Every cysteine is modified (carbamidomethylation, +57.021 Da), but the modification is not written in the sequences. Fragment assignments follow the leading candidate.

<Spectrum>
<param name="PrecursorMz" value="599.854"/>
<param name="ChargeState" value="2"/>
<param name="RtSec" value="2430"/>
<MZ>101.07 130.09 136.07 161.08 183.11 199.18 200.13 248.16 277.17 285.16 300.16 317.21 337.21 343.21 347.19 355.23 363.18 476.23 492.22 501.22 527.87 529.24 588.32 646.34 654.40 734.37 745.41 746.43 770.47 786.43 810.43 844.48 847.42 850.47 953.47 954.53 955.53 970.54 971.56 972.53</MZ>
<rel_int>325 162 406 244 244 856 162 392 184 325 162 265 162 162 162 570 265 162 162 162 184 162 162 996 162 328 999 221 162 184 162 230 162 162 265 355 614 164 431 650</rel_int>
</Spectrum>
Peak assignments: 347.19 y_3 +AEK, 476.23 y_4 +E, 646.34 y_6 +GI, 745.41 y_7 +V, 844.48 y_8 +V, 972.53 y_9 +Q, 355.23 b_3 +LIQ, 130.09 y_1-NH3, 954.53 y_9-H2O, 199.18 a_2, 101.07 immonium Q
Likeliest peptide: LIQVVGIEAEK, very high, 99%
Backbone bonds with an ion: 6 of 10 | Precursor neutral mass: 1197.693 Da | Termini: one end was not made by the enzyme

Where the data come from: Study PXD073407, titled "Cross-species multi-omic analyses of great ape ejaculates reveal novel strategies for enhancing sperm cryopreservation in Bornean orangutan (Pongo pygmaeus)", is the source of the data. The study's record names Pan troglodytes and Pongo pygmaeus. Sample conditions: material: sperm cells. The peptides come from proteins digested with trypsin. Data were collected on Orbitrap Fusion.